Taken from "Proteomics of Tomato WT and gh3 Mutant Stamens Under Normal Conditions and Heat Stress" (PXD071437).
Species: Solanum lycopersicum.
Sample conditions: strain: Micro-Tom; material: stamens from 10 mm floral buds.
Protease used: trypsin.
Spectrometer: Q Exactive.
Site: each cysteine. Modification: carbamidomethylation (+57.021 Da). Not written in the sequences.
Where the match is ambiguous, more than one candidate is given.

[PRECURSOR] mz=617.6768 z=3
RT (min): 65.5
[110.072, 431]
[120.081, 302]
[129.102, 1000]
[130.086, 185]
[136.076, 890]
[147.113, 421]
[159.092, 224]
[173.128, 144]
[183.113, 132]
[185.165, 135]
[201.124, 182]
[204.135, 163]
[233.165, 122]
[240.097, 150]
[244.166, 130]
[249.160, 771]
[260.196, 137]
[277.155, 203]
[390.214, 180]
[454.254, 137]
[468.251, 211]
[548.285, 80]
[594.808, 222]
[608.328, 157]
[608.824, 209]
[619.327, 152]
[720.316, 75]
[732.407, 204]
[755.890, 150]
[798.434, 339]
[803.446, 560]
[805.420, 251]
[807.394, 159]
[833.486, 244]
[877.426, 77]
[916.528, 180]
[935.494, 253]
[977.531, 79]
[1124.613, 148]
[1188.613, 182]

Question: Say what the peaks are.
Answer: 147.11 [y1], 260.20 [y2], 548.29 [y5], 619.33 [y6], 732.41 [y7], 803.45 [y8], 916.53 [y9], 755.89 [y14^2], 805.42 [y15^2], 798.43 [b7], 935.49 [b8], 468.25 [b8^2], 129.10 [y1-H2O], 130.09 [y1-NH3], 110.07 [immonium H]

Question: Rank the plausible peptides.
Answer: KIVNLDDHIALACAGLK
Conf.: near certain, 99%